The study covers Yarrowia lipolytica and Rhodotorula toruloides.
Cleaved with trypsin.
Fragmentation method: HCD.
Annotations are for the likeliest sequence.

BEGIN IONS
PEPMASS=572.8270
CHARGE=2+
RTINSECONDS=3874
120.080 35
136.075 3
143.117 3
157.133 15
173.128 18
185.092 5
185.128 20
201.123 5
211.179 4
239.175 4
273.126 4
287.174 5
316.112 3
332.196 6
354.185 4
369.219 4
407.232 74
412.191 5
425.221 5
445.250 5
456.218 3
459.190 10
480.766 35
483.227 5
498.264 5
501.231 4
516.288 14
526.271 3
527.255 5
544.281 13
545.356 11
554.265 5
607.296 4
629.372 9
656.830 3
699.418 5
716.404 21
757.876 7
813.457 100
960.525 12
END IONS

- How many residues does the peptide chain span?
  Peptide length = 11 residues.

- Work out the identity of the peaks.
  y4 445.25, y7 716.40, y8 813.46, y8²⁺ 407.23, y9 960.53, y9²⁺ 480.77, b2 185.13, b3 332.20, a2 157.13, int SL-CO 173.13, int PS 185.09, int SL 201.12, imm F 120.08

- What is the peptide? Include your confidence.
  * ALFPSLAQAAR [near certain]

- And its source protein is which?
  FGENESH: predicted gene_2.115 protein (FGENESH: predicted gene_2.115, A0A0K3C992, Rhodotorula toruloides), residues 946 to 956 (shared; other genes: 3).

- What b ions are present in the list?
  b2 and b3.